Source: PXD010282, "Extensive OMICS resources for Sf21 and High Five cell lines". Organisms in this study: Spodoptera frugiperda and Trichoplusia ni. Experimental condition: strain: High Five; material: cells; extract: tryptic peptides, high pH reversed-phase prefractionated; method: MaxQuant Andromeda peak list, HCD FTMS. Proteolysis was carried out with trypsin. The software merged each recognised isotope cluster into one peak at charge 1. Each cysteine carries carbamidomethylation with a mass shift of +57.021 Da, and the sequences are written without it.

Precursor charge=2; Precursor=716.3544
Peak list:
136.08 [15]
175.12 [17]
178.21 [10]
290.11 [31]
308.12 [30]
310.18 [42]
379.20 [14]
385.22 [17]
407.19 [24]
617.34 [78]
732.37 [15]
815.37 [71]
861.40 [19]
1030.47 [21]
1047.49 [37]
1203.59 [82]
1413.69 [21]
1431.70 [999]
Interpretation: LDRWEDSQVQR [high]
Modified residues: none
Formula: C60H94N20O21
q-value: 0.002
Residues the ladder does not order: L1-D2, S7-Q8, V9-Q10
Annotated peaks:
- y1, 175.12
- y5, 617.34
- y6, 732.37
- y7, 861.40
- y8, 1047.49
- y9, 1203.59
- b3, 385.22
- b6, 815.37
- b8, 1030.47
- precursor, 1431.70